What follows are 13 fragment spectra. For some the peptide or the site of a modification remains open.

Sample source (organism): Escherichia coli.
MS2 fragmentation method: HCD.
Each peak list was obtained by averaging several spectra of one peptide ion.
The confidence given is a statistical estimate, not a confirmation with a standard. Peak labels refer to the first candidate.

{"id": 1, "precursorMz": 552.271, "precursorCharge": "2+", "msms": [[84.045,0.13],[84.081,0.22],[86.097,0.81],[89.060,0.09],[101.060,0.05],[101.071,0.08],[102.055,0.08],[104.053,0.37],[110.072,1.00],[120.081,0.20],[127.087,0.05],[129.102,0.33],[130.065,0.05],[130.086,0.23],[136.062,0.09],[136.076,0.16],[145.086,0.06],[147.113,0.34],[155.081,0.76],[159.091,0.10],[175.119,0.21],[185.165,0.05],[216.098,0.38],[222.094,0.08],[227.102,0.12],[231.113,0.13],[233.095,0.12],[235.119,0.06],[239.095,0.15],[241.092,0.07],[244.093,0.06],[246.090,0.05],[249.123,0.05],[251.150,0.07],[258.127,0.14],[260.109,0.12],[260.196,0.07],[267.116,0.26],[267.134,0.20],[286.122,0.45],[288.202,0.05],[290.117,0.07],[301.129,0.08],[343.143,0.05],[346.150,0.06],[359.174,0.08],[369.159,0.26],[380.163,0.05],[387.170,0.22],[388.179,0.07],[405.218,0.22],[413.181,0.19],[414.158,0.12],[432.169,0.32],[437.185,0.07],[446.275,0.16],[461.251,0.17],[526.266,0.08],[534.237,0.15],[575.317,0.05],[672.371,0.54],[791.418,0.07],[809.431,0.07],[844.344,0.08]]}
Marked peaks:
147.113  y1
260.196  y2
446.275  y3
575.317  y4
672.371  y5
809.431  y6
405.218  y6²⁺
432.169  b3
844.344  b6
129.102  y1-H2O
130.086  y1-NH3
791.418  y6-H2O
414.158  b3-H2O
267.116  a2
227.102  int PE
235.119  int HP
301.129  int YH
413.181  int PEW
526.266  int PEWL
84.045  imm. E-H2O
84.081  imm. K-NH3
86.097  imm. L/I
102.055  imm. E
104.053  imm. M
110.072  imm. H
136.076  imm. Y
159.091  imm. W
Proposed sequence: MYHPEWLK
Posterior probability: 0.99
Not ruled out: none in contention
Monoisotopic mass: 1102.5270 Da

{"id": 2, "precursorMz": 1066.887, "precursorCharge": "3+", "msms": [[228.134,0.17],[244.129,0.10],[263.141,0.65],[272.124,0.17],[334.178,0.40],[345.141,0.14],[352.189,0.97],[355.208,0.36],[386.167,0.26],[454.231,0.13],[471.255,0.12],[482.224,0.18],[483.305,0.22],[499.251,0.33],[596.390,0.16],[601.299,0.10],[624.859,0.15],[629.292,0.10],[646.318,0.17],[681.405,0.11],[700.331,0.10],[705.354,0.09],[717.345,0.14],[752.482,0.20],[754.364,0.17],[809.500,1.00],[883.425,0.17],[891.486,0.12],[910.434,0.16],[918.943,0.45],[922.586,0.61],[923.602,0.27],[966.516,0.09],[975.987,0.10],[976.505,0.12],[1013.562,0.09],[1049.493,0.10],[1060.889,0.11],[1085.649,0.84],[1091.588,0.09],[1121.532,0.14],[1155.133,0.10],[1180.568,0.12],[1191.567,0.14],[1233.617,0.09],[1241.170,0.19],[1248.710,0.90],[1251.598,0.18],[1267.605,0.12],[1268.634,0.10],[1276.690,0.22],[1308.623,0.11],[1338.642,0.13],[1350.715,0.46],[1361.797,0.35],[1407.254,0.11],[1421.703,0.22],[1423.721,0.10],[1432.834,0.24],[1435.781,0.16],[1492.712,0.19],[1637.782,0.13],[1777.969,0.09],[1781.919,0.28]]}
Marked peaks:
355.208  y3
483.305  y4
596.390  y5
752.482  y7
809.500  y8
922.586  y9
1085.649  y10
1248.710  y11
624.859  y11²⁺
1361.797  y12
681.405  y12²⁺
1432.834  y13
1777.969  y16
1091.588  y20²⁺
1350.715  y25²⁺
1407.254  y26²⁺
976.505  y27³⁺
272.124  b3
386.167  b4
499.251  b5
646.318  b6
1180.568  b11
1251.598  b12
1308.623  b13
1421.703  b14
1637.782  b16
975.987  b19²⁺
482.224  b5-NH3
629.292  b6-NH3
700.331  b7-NH3
910.434  b18-H2O²⁺
244.129  a3
471.255  a5
1060.889  precursor-H2O³⁺
228.134  int NL
334.178  int YIG
923.602  y9 iso1
Proposed sequence: N[Deamidated]GVNLFAGDKYAGLSEQ[Deamidated]ALYYIGGVIKHAK
Posterior probability: 0.98
Not ruled out: none in contention
Monoisotopic mass: 3197.6397 Da

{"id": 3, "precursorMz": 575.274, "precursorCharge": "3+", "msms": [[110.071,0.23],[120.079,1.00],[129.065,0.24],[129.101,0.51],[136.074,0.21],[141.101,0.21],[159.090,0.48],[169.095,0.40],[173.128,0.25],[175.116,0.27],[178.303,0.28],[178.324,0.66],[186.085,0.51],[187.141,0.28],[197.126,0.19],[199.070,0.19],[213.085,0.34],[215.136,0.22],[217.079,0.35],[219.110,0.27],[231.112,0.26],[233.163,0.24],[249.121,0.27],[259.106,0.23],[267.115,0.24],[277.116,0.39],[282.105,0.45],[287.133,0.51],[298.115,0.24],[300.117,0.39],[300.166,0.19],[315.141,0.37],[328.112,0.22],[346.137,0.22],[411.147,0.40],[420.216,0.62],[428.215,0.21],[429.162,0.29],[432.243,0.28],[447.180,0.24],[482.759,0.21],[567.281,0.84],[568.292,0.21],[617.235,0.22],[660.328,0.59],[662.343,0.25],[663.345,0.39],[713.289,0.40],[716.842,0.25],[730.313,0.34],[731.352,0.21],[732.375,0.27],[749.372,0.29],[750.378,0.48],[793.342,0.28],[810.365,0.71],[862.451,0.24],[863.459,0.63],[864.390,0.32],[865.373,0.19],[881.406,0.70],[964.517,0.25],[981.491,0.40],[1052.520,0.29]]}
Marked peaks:
175.116  y1
420.216  y4
567.281  y5
810.365  y7
881.406  y8
617.235  b6
730.313  b7
793.342  y7-NH3
864.390  y8-NH3
731.352  y14-NH3²⁺
713.289  b7-NH3
428.215  int LANE
120.079  imm. F
568.292  y5 iso1
Proposed sequence: MNNEGAILANEFSASR
Posterior probability: 0.90
Not ruled out: none in contention
Monoisotopic mass: 1722.7995 Da

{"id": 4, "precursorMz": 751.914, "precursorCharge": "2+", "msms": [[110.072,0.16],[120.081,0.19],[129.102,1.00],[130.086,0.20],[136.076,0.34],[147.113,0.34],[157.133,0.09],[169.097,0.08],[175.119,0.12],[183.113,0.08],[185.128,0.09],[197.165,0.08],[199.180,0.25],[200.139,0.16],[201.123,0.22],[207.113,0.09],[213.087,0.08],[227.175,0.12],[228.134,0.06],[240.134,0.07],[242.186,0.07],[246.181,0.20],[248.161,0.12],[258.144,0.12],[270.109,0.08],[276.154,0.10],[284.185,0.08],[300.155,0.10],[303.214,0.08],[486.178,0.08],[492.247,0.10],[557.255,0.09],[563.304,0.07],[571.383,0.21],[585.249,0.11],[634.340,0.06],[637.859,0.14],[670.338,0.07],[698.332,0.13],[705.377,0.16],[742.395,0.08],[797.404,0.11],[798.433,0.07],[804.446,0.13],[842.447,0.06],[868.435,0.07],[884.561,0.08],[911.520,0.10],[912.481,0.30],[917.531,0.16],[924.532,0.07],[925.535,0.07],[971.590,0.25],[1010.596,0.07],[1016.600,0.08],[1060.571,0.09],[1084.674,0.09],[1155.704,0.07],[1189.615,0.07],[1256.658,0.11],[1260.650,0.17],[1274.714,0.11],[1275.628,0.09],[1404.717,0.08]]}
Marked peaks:
175.119  y1
303.214  y2
1274.714  y11
637.859  y11²⁺
1256.658  y11-H2O
201.123  a2
120.081  imm. F
Proposed sequence: N[Deamidated]LPALDITFVDKR
Posterior probability: 0.85
Not ruled out: none in contention
Monoisotopic mass: 1501.8140 Da

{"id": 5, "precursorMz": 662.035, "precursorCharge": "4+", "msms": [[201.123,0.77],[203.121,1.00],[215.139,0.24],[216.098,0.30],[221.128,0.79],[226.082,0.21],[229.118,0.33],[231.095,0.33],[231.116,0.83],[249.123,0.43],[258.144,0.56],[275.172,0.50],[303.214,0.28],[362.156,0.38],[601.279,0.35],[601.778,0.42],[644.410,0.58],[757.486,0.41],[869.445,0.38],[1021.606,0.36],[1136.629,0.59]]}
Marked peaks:
275.172  y2
601.279  y10²⁺
231.116  b2
362.156  b3
258.144  y2-NH3
203.121  a2
601.778  y10²⁺ iso1
Proposed sequence: MVMVSEFFNEDDPDFDHSLDQK
Posterior probability: 0.60
Not ruled out: none in contention

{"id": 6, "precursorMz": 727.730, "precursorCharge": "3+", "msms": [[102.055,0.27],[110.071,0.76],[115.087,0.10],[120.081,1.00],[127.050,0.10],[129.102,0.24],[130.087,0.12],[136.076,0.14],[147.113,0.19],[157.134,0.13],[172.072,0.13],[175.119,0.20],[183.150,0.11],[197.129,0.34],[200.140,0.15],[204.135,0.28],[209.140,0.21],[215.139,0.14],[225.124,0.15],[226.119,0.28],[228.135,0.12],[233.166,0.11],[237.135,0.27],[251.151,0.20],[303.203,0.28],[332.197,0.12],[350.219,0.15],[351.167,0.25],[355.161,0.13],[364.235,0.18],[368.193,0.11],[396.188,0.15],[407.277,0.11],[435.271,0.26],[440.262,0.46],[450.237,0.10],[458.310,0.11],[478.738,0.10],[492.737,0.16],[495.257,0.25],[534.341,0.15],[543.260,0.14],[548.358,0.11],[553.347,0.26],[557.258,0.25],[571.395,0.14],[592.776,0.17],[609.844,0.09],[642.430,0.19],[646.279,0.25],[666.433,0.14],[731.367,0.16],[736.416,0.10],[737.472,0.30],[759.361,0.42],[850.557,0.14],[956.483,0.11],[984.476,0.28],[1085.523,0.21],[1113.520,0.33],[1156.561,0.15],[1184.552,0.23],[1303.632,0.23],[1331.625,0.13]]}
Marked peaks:
175.119  y1
458.310  y4
571.395  y5
642.430  y6
228.135  b2
200.140  a2
102.055  imm. E
Proposed sequence: NLGAIN[Deamidated]NLDELEELAILAVR
Posterior probability: 0.45
Not ruled out: NLGAINN[Deamidated]LDELEELAILAVR (0.40)
The peaks do not settle the modification site.

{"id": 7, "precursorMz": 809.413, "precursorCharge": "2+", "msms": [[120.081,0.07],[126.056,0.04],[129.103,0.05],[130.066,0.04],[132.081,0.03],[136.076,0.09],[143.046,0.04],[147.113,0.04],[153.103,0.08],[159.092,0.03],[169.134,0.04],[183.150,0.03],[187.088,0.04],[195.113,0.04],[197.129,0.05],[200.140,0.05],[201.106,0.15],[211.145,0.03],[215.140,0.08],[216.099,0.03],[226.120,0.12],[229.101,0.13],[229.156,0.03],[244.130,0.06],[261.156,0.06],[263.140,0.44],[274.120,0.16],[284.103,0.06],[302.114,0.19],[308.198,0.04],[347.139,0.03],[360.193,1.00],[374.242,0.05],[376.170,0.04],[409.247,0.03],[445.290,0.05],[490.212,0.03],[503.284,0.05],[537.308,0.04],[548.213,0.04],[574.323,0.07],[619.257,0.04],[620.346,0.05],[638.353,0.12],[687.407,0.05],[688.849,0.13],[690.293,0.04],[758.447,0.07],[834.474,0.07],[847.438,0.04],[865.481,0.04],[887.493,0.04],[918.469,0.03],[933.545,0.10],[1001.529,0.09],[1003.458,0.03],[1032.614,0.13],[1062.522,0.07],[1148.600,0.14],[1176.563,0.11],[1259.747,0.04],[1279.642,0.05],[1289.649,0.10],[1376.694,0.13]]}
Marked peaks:
147.113  y1
445.290  y4
847.438  y8
918.469  y9
1062.522  y11
1176.563  y12
1289.649  y13
216.099  b2
129.103  y1-H2O
Proposed sequence: NTIINGSASEADAARK
Posterior probability: 0.90
Not ruled out: none in contention
Monoisotopic mass: 1616.8118 Da

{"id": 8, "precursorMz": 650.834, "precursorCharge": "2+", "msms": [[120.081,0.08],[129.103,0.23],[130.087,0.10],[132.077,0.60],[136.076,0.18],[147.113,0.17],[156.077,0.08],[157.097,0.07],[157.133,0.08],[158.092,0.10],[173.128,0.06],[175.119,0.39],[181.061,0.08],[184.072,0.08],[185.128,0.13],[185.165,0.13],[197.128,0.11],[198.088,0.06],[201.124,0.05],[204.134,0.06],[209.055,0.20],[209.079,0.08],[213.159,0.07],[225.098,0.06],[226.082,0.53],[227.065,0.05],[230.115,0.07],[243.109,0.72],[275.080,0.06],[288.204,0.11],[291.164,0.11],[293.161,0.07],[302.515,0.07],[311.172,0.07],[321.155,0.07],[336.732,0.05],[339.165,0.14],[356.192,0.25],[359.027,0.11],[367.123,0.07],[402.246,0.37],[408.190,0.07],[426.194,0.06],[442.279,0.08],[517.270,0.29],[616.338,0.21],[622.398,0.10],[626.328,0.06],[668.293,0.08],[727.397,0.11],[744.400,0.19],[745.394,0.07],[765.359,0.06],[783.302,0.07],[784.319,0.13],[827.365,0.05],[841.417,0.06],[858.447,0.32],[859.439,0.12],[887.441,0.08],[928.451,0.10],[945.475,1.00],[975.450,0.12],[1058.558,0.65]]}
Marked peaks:
175.119  y1
288.204  y2
402.246  y3
517.270  y4
616.338  y5
744.400  y6
858.447  y7
945.475  y8
1058.558  y9
243.109  b2
356.192  b3
158.092  y1-NH3
841.417  y7-NH3
928.451  y8-NH3
225.098  b2-H2O
226.082  b2-NH3
339.165  b3-NH3
426.194  b4-NH3
173.128  int LS-CO
201.124  int LS
745.394  y6 iso1
859.439  y7 iso1
Proposed sequence: NQLSNQVDNLR
Posterior probability: 0.99
Not ruled out: none in contention
Monoisotopic mass: 1299.6531 Da

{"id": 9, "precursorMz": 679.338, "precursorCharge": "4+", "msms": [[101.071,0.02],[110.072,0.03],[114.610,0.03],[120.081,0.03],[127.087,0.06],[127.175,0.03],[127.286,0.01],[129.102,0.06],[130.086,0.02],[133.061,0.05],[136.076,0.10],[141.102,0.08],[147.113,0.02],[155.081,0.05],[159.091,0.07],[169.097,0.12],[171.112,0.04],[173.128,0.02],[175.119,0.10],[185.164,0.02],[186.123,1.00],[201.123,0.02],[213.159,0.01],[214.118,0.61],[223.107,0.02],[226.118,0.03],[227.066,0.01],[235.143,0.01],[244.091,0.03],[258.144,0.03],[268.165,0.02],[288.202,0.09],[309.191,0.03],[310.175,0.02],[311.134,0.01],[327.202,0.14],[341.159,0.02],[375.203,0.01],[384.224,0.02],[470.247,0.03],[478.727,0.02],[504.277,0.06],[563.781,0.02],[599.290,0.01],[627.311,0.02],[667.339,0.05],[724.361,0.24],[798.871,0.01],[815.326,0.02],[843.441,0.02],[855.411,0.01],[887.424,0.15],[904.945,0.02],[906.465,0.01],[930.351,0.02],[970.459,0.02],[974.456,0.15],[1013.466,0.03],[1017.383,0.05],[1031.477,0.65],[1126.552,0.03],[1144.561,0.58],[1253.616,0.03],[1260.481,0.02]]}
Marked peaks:
175.119  y1
470.247  y4
815.326  y7
930.351  y8
1017.383  y9
1260.481  y11
110.072  imm. H
136.076  imm. Y
159.091  imm. W
Proposed sequence: N[Deamidated]VKVWIRYVVVPGWSDDDDSAHR
Posterior probability: 0.90
Not ruled out: none in contention
Monoisotopic mass: 2713.3249 Da

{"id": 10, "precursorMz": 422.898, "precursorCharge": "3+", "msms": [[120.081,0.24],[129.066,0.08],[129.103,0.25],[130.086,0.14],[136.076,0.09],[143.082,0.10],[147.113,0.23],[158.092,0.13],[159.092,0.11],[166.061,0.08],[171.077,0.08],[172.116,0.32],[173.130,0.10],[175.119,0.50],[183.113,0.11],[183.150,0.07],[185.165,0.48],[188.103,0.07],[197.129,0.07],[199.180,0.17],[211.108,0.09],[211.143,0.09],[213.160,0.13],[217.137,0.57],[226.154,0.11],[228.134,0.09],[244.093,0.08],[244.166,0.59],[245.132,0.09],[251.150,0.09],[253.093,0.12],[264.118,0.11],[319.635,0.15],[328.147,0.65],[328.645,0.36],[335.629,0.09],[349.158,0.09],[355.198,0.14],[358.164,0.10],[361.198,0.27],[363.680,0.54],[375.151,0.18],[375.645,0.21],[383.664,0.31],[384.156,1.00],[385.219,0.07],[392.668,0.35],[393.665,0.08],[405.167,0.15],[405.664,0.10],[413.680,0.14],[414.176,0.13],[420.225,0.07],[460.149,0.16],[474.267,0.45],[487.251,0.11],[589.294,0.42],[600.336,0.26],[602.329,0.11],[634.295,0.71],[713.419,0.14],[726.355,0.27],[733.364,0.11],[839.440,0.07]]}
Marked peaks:
175.119  y1
474.267  y4
589.294  y5
726.355  y6
363.680  y6²⁺
839.440  y7
420.225  y7²⁺
158.092  y1-NH3
188.103  a2
Proposed sequence: NTVLIHDGIER
Posterior probability: 0.99
Not ruled out: none in contention
Monoisotopic mass: 1265.6728 Da

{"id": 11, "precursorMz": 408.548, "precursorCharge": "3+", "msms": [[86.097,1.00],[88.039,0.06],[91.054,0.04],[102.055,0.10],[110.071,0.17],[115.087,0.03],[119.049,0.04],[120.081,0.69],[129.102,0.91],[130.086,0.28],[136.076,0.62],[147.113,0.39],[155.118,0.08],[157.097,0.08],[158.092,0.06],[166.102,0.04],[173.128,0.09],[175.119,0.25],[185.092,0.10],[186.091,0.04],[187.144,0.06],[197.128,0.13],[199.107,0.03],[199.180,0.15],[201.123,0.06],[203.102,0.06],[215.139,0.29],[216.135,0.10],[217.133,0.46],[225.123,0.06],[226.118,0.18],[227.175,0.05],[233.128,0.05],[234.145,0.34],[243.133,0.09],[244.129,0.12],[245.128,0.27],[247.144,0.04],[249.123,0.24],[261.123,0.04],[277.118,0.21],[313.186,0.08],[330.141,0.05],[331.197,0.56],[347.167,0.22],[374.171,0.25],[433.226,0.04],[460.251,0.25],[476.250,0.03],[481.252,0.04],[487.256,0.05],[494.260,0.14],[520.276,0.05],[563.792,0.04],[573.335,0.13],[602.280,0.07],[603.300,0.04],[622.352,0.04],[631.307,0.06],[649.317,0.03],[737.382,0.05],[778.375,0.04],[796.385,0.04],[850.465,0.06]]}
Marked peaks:
147.113  y1
234.145  y2
331.197  y3
166.102  y3²⁺
494.260  y4
622.352  y5
737.382  y6
850.465  y7
563.792  y9²⁺
245.128  b2
374.171  b3
487.256  b4
602.280  b5
129.102  y1-H2O
130.086  y1-NH3
216.135  y2-H2O
313.186  y3-H2O
157.097  y3-H2O²⁺
476.250  y4-H2O
481.252  y8-H2O²⁺
217.133  a2
185.092  int PS
215.139  int EL-CO
225.123  int EL-H2O
233.128  int YP-CO
243.133  int EL
244.129  int DK
249.123  int FE-CO
261.123  int YP
277.118  int FE
520.276  int LDKY
86.097  imm. L/I
88.039  imm. D
102.055  imm. E
120.081  imm. F
136.076  imm. Y
Proposed sequence: PFELDKYPSK
Posterior probability: 0.99
Not ruled out: none in contention
Monoisotopic mass: 1222.6234 Da

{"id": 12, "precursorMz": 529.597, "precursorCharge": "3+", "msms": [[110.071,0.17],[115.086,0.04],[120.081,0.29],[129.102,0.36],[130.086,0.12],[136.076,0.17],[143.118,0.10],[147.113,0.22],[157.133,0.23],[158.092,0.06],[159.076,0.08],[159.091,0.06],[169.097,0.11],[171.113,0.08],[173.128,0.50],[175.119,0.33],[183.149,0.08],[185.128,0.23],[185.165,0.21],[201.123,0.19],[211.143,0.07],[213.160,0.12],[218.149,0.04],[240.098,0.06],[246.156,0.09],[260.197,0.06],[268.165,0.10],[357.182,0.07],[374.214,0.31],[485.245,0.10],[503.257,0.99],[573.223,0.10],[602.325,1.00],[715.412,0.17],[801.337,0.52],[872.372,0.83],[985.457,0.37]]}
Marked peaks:
175.119  y1
246.156  y2
374.214  y3
503.257  y4
602.325  y5
715.412  y6
573.223  b5
801.337  b7
872.372  b8
985.457  b9
158.092  y1-NH3
485.245  y4-H2O
157.133  int AL-CO
185.128  int AL
185.165  int LV-CO
213.160  int LV
357.182  int VEQ
Proposed sequence: N[Deamidated]GERDIDALVEQAR
Posterior probability: 0.99
Not ruled out: none in contention
Monoisotopic mass: 1585.7696 Da

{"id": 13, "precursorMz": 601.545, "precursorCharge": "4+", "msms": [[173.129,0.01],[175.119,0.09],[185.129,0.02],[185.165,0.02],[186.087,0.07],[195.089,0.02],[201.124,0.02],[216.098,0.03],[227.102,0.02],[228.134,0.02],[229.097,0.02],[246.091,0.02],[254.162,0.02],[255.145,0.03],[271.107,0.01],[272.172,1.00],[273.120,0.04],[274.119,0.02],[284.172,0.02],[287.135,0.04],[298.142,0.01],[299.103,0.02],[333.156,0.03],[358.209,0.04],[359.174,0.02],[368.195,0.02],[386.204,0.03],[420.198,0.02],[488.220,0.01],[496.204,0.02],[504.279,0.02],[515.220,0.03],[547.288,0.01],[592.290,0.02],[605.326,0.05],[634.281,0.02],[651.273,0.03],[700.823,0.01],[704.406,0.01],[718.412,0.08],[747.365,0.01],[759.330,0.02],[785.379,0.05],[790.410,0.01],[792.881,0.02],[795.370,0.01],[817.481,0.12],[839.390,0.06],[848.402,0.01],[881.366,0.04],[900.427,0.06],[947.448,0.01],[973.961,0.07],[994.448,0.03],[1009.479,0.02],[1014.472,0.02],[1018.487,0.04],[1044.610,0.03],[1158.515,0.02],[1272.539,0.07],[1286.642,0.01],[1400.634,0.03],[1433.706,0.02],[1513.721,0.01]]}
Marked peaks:
175.119  y1
272.172  y2
785.379  y7
186.087  b2
333.156  b3
254.162  y2-H2O
255.145  y2-NH3
185.129  int AL
216.098  int SQ
227.102  int PE
287.135  int SQA
298.142  int PEA
Proposed sequence: NAFSQALKN[Deamidated]YLTEHPEATDPR
Posterior probability: 0.90
Not ruled out: none in contention
Monoisotopic mass: 2402.1503 Da